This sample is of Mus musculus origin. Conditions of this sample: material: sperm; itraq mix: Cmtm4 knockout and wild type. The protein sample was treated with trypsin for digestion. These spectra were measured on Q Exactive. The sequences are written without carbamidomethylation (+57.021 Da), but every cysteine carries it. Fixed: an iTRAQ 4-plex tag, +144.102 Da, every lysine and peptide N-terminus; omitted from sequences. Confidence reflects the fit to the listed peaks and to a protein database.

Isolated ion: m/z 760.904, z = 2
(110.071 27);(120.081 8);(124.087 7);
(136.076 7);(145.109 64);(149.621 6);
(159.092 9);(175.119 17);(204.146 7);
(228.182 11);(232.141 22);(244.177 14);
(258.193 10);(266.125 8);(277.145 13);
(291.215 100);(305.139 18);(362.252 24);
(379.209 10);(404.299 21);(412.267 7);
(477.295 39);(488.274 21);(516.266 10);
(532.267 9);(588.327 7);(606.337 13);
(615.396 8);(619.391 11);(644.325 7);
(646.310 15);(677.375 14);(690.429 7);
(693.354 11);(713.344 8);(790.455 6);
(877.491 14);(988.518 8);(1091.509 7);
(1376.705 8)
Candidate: SFHQSLAEWK
ID confidence: firm, 99%
Mods: only the fixed ones
Molecular formula: C65[13C]6H105N17[15N]2O18
Monoisotopic mass: 1519.8027 Da
Matched intensity: 64%
Bonds covered: 9 of 9
From protein: Sodium/potassium-transporting ATPase subunit beta-3 (Atp1b3, P97370)
Protein's organism: Mus musculus
Observed mass: 1519.793 Da
What each peak is:
(110.071 27) [immonium H];(120.081 8) [immonium F];(124.087 7) [unassigned];
(136.076 7) [unassigned];(145.109 64) [cleaved tag];(149.621 6) [unassigned];
(159.092 9) [immonium W];(175.119 17) [unassigned];(204.146 7) [a1];
(228.182 11) [unassigned];(232.141 22) [b1];(244.177 14) [unassigned];
(258.193 10) [unassigned];(266.125 8) [HQ internal];(277.145 13) [unassigned];
(291.215 100) [y1];(305.139 18) [unassigned];(362.252 24) [unassigned];
(379.209 10) [b2];(404.299 21) [unassigned];(412.267 7) [unassigned];
(477.295 39) [y2];(488.274 21) [a3];(516.266 10) [b3];
(532.267 9) [unassigned];(588.327 7) [y3-H2O];(606.337 13) [y3];
(615.396 8) [unassigned];(619.391 11) [unassigned];(644.325 7) [b4];
(646.310 15) [unassigned];(677.375 14) [y4];(690.429 7) [unassigned];
(693.354 11) [unassigned];(713.344 8) [b5-H2O];(790.455 6) [y5];
(877.491 14) [y6];(988.518 8) [y7-NH3];(1091.509 7) [unassigned];
(1376.705 8) [unassigned]